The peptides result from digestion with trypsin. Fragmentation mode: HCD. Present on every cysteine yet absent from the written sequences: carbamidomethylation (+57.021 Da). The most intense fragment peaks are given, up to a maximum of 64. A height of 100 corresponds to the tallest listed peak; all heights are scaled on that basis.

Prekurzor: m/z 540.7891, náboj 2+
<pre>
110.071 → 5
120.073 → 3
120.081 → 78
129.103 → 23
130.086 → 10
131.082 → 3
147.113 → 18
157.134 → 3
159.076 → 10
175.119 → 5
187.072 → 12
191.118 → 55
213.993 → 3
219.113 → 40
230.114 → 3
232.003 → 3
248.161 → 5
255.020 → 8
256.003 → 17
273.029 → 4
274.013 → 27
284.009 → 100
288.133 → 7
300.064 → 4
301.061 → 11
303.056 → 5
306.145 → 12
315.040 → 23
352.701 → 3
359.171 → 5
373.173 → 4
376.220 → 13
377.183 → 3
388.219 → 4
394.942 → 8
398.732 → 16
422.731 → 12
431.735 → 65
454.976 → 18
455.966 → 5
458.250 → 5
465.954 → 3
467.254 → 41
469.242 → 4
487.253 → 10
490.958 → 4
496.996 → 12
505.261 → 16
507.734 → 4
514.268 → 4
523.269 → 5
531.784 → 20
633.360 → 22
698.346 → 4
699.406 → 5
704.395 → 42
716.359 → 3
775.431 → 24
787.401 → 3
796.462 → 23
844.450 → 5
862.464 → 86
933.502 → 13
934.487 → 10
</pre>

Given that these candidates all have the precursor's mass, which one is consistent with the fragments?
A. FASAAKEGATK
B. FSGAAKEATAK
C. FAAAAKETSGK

Answer: A

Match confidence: very strong, 99%
Ions assigned: 120.081 = immonium F, 129.103 = y1-H2O, 130.086 = y1-NH3, 131.082 = int(AS-CO), 147.113 = y1, 159.076 = int(AS), 187.072 = int(EG), 191.118 = a2, 219.113 = b2, 230.114 = int(ASA), 248.161 = y2, 288.133 = b3-H2O, 306.145 = b3, 352.701 = y7²⁺, 359.171 = b4-H2O, 376.220 = y4, 377.183 = b4, 388.219 = y8²⁺, 422.731 = y9-H2O²⁺, 431.735 = y9²⁺, 458.250 = y10-H2O²⁺, 467.254 = y10²⁺, 487.253 = y5-H2O, 505.261 = y5, 531.784 = p-H2O²⁺, 633.360 = y6, 704.395 = y7, 775.431 = y8, 844.450 = y9-H2O, 862.464 = y9, 933.502 = y10